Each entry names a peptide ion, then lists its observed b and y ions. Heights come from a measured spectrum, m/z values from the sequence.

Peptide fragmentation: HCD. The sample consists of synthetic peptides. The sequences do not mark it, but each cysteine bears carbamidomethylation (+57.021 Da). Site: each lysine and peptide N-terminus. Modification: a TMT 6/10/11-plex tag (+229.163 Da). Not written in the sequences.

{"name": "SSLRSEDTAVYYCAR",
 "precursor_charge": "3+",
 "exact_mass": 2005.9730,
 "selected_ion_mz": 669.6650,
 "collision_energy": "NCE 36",
 "msms": [[175.12, 34, "y1"], [246.16, 8, "y2"], [317.20, 4, "b1"], [337.21, 18, "b4++"], [366.66, 1, "y5++"], [380.73, 3, "b5++"], [404.23, 9, "b2"], [406.19, 9, "y3"], [445.25, 16, "b6++"], [502.76, 100, "b7++"], [517.32, 9, "b3"], [553.29, 8, "b8++"], [569.25, 14, "y4"], [588.81, 21, "b9++"], [638.34, 34, "b10++"], [719.87, 20, "b11++"], [732.31, 20, "y5"], [801.40, 5, "b12++"], [831.38, 9, "y6"], [845.90, 1, "y14++"], [881.42, 2, "b13++"], [902.42, 8, "y7"], [916.94, 4, "b14++"], [1003.47, 18, "y8"], [1118.49, 3, "y9"]]}

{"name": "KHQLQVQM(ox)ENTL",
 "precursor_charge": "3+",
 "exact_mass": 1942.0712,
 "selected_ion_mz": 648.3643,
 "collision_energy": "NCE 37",
 "msms": [[132.10, 5, "y1"], [233.15, 13, "y2"], [294.22, 1, "b1++"], [362.75, 6, "b2++"], [426.78, 24, "b3++"], [483.32, 32, "b4++"], [547.35, 100, "b5++"], [587.43, 5, "b1"], [596.88, 61, "b6++"], [660.91, 60, "b7++"], [724.49, 3, "b2"], [734.43, 8, "b8++"], [798.95, 4, "b9++"], [852.55, 2, "b3"], [855.97, 2, "b10++"], [965.63, 2, "b4"], [1093.69, 2, "b5"], [1192.76, 1, "b6"]]}

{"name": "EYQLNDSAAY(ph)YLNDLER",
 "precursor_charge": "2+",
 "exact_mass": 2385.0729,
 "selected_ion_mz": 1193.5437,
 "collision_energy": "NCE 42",
 "msms": [[175.12, 68, "y1"], [304.16, 10, "y2"], [359.21, 100, "b1"], [417.25, 89, "y3"], [522.28, 53, "b2"], [532.27, 13, "y4"], [646.32, 11, "y5"], [650.33, 73, "b3"], [759.40, 8, "y6"], [763.42, 19, "b4"], [877.46, 12, "b5"], [922.46, 9, "y7"], [992.49, 26, "b6"], [1079.52, 11, "b7"], [1150.56, 9, "b8"], [1221.59, 10, "b9"], [1307.57, 3, "y10"], [1394.60, 9, "y11"], [1509.63, 4, "y12"]]}

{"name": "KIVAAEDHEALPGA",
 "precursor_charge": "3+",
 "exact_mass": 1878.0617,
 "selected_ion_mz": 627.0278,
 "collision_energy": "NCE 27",
 "msms": [[244.13, 100, "y3"], [357.21, 7, "y4"], [400.29, 1, "b3++"], [535.85, 2, "b6++"], [593.37, 14, "b7++"], [661.90, 8, "b8++"], [726.42, 19, "b9++"], [761.94, 44, "b10++"], [818.48, 28, "b11++"], [1185.72, 1, "b7"]]}

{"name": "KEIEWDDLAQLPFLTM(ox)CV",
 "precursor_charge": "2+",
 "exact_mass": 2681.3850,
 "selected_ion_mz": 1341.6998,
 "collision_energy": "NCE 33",
 "msms": [[278.12, 29, "y2"], [425.15, 28, "y3"], [526.20, 21, "y4"], [587.43, 12, "b1"], [639.28, 8, "y5"], [716.47, 12, "b2"], [779.93, 40, "b9++"], [829.55, 12, "b3"], [843.96, 100, "b10++"], [883.41, 66, "y7"], [900.50, 45, "b11++"], [949.03, 4, "b12++"], [958.60, 20, "b4"], [996.49, 9, "y8"], [1022.56, 6, "b13++"], [1144.68, 7, "b5"], [1259.70, 20, "b6"], [1374.73, 24, "b7"], [1487.81, 9, "b8"], [1558.85, 14, "b9"], [1686.91, 18, "b10"], [1799.99, 10, "b11"]]}

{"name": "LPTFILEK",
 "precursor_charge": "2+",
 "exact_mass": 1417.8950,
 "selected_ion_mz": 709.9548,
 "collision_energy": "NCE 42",
 "msms": [[343.25, 100, "b1"], [376.28, 76, "y1"], [440.31, 3, "b2"], [505.32, 26, "y2"], [541.35, 7, "b3"], [618.40, 34, "y3"], [688.42, 11, "b4"], [731.49, 15, "y4"], [801.51, 6, "b5"], [878.55, 9, "y5"], [914.59, 4, "b6"], [979.60, 4, "y6"], [1043.63, 5, "b7"], [1076.66, 35, "y7"]]}

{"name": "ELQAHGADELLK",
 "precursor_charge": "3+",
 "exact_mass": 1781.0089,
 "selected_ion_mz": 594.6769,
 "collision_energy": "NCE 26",
 "msms": [[376.28, 43, "y1"], [404.73, 46, "b5++"], [433.24, 35, "b6++"], [468.76, 41, "b7++"], [472.30, 1, "b2"], [489.36, 61, "y2"], [526.27, 73, "b8++"], [556.32, 17, "y8++"], [590.79, 100, "b9++"], [600.36, 6, "b3"], [602.44, 27, "y3"], [647.34, 91, "b10++"], [671.39, 25, "b4"], [703.88, 33, "b11++"], [731.49, 25, "y4"], [808.45, 7, "b5"], [846.51, 20, "y5"], [917.55, 10, "y6"], [974.57, 32, "y7"]]}

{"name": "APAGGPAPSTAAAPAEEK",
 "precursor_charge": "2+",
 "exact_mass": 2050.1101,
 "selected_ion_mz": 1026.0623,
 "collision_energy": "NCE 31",
 "msms": [[301.21, 100, "b1"], [376.28, 40, "y1"], [398.26, 6, "b2"], [469.30, 22, "b3"], [505.32, 26, "y2"], [526.32, 20, "b4"], [583.34, 28, "b5"], [634.36, 10, "y3"], [650.85, 7, "y11++"], [680.39, 2, "b6"], [705.40, 2, "y4"], [734.90, 3, "y13++"], [751.43, 33, "b7"], [763.41, 3, "y14++"], [791.92, 3, "y15++"], [802.45, 69, "y5"], [873.49, 20, "y6"], [875.96, 57, "y17++"], [935.51, 3, "b9"], [944.53, 13, "y7"], [1015.56, 8, "y8"], [1036.56, 3, "b10"], [1107.60, 4, "b11"], [1116.61, 4, "y9"], [1178.64, 5, "b12"], [1203.64, 1, "y10"], [1249.67, 7, "b13"], [1300.69, 9, "y11"]]}

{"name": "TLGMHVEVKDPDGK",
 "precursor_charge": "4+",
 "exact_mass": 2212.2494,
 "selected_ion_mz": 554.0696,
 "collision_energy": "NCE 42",
 "msms": [[331.22, 14, "b1"], [376.28, 11, "y1"], [385.22, 28, "b5++"], [433.30, 54, "y2"], [434.75, 5, "b6++"], [444.30, 11, "b2"], [499.27, 8, "b7++"], [501.32, 83, "b3"], [523.63, 1, "b10+++"], [548.32, 8, "y3"], [559.33, 9, "y6++"], [608.87, 14, "y7++"], [632.36, 100, "b4"], [645.38, 60, "y4"], [673.39, 16, "y8++"], [722.92, 8, "y9++"], [760.40, 6, "y5"], [769.42, 8, "b5"], [784.95, 2, "b10++"], [868.49, 4, "b6"], [997.53, 2, "b7"]]}

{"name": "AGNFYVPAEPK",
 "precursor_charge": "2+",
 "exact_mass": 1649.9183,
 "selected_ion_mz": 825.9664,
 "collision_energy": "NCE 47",
 "msms": [[301.21, 31, "b1"], [358.23, 29, "b2"], [376.28, 29, "y1"], [472.27, 100, "b3"], [473.33, 81, "y2"], [590.33, 1, "y8++"], [602.37, 4, "y3"], [619.34, 64, "b4"], [673.41, 4, "y4"], [770.46, 9, "y5"], [782.40, 29, "b5"], [881.47, 6, "b6"]]}

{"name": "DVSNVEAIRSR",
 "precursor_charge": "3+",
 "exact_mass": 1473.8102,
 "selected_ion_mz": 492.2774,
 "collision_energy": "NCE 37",
 "msms": [[175.12, 17, "y1"], [209.63, 1, "y3++"], [262.15, 10, "y2"], [266.17, 2, "y4++"], [301.69, 33, "y5++"], [345.20, 18, "b1"], [366.21, 4, "y6++"], [415.75, 5, "y7++"], [418.25, 3, "y3"], [444.27, 27, "b2"], [472.77, 4, "y8++"], [516.28, 10, "y9++"], [531.30, 34, "b3"], [565.82, 47, "y10++"], [602.37, 14, "y5"], [607.34, 6, "b9++"], [645.34, 100, "b4"], [650.86, 9, "b10++"], [731.42, 13, "y6"], [744.41, 20, "b5"], [830.48, 3, "y7"], [873.45, 13, "b6"], [944.49, 6, "b7"], [1031.56, 4, "y9"], [1057.57, 1, "b8"]]}

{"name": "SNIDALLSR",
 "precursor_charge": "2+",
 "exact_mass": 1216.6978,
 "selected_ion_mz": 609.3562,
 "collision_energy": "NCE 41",
 "msms": [[175.12, 56, "y1"], [262.15, 12, "y2"], [317.20, 14, "b1"], [375.24, 7, "y3"], [431.25, 31, "b2"], [488.32, 6, "y4"], [544.33, 14, "b3"], [559.36, 83, "y5"], [659.36, 100, "b4"], [674.38, 9, "y6"], [730.39, 75, "b5"], [787.47, 5, "y7"], [843.48, 31, "b6"], [901.51, 5, "y8"], [956.56, 4, "b7"]]}